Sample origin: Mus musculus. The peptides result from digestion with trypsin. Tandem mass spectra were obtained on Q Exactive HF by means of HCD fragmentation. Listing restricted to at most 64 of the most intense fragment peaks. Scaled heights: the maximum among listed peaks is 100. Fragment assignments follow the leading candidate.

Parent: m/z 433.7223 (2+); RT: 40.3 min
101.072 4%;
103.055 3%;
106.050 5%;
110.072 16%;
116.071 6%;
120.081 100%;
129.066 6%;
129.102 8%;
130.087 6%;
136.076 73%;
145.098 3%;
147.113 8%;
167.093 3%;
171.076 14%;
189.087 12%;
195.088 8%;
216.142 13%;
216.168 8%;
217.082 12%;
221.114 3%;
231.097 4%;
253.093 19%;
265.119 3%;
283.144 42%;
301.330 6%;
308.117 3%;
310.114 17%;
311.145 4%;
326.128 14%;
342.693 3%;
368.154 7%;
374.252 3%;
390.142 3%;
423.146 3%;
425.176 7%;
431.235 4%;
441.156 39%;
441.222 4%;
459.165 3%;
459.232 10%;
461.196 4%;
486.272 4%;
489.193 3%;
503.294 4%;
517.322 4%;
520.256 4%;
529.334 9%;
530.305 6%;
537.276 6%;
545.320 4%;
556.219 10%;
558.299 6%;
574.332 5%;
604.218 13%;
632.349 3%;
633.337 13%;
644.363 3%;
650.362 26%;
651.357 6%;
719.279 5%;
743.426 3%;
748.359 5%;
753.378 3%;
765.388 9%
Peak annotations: [(147.113, "y1"), (374.252, "y3"), (503.294, "y4"), (650.362, "y5"), (765.388, "y6"), (217.082, "b2"), (129.102, "y1-H2O"), (130.087, "y1-NH3"), (486.272, "y4-NH3"), (632.349, "y5-H2O"), (633.337, "y5-NH3"), (748.359, "y6-NH3"), (189.087, "a2"), (120.081, "F immonium")]
Candidate sequences: {"TDFERAK": "99%"}
Mods: none
Chemical formula: C37H59N11O13
Intensity explained: 32%
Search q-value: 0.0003
Observed mass: 865.430 Da
Order taken from the database: R5-A6